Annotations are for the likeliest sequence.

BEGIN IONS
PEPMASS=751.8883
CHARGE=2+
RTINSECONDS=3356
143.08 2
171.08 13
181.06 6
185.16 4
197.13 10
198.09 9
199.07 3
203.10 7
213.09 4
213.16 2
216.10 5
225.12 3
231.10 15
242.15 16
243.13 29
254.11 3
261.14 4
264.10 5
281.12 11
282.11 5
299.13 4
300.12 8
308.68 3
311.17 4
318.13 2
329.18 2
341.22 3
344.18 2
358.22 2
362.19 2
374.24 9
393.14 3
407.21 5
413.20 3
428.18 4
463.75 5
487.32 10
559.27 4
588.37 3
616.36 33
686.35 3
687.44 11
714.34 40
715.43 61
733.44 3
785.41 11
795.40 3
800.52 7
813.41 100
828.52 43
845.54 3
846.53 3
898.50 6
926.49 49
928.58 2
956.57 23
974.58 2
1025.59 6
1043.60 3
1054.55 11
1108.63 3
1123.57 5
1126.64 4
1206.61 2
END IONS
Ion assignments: [(185.16, "int VI-CO"), (198.09, "int QS-H2O"), (203.10, "int TE-CO"), (213.09, "int TE-H2O"), (213.16, "int VI"), (216.10, "int QS"), (231.10, "int TE"), (242.15, "int IQ"), (243.13, "y2-H2O"), (261.14, "y2"), (300.12, "int STE-H2O"), (311.17, "int IQS-H2O"), (318.13, "int STE"), (329.18, "int IQS"), (341.22, "int VIQ"), (344.18, "y3-H2O"), (362.19, "y3"), (487.32, "b2-H3PO4"), (559.27, "y5-H2O"), (616.36, "b3-H3PO4"), (686.35, "a3"), (714.34, "b3"), (715.43, "b4-H3PO4"), (785.41, "a4"), (795.40, "b4-H2O"), (813.41, "b4"), (828.52, "b5-H3PO4"), (898.50, "a5"), (926.49, "b5"), (956.57, "b6-H3PO4"), (1043.60, "b7-H3PO4"), (1054.55, "b6"), (1123.57, "b7-H2O")]
Putative IDs:
- (tmtpro)-S(ph)LEVIQSTEL 99%
Modified residues: a TMTpro tag on the N-terminus and phosphorylation on S1
Calculated monoisotopic mass: 1501.7601 Da
Error: +1.3 ppm
Intensity explained: 78%
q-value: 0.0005
Protein's organism: Homo sapiens
Neutral mass: 1501.762 Da
Order not shown by the fragments: S1-E3, E9-L10

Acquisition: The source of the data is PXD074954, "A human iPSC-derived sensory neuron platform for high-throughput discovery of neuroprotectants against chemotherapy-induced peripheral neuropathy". This one is from Homo sapiens. Sample conditions: run type: fraction series; extract: Fe-NTA phosphopeptide enrichment; fraction: 19. The peptides come from proteins digested with trypsin. Acquisition details: instrument Orbitrap Ascend, fragmentation HCD.